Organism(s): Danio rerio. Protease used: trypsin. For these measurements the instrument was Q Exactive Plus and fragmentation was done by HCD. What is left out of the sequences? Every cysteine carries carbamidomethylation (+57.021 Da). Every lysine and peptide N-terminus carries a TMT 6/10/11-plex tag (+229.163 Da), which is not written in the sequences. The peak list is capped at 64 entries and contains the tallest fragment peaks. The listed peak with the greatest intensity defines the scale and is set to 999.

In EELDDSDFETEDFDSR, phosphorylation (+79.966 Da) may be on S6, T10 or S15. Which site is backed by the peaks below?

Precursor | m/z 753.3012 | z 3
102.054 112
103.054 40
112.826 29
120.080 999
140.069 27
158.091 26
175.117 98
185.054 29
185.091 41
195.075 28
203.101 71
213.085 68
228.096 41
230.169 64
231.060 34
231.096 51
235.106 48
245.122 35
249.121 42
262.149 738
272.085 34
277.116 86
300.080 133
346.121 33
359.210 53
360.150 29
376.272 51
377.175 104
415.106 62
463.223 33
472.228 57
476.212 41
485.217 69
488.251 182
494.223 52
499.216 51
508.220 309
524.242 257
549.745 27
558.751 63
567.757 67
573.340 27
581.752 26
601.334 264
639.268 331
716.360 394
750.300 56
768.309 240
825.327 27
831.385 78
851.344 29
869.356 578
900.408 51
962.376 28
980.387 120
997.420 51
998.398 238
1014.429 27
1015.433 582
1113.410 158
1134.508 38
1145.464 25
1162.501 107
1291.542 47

EELDDS(+79.97)DFETEDFDSR, modified at S6. The site that agrees with y7+ at 869.356, b7+ at 1113.410 and y9+ at 1145.464 is S6 and not T10. The ions y2+ at 262.149, y5+ at 639.268 and y7+ at 869.356 fit S6 and not S15.

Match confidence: 99%
Fragment annotation:
y1+	175.117
y2+	262.149
y3+	377.175
y4+	524.242
y5+	639.268
y6+	768.309
y7+	869.356
y9+	1145.464
b1+	359.210
b2+	488.251
b3+	601.334
b4+	716.360
b5+	831.385
b7+	1113.410
y1-NH3+	158.091
y2-NH3+	245.122
y3-NH3+	360.150
y6-H2O+	750.300
y7-H2O+	851.344
b6-H3PO4+	900.408
b7-H3PO4+	1015.433
b8-H3PO4+	1162.501
b9-H3PO4+	1291.542
a3+	573.340
internal-ET-CO	203.101
internal-ET-H2O	213.085
internal-DD	231.060
internal-ET	231.096
internal-FE-CO	249.121
internal-FE	277.116
internal-TED	346.121
Imm-E	102.054
Imm-F	120.080
whole tag	230.169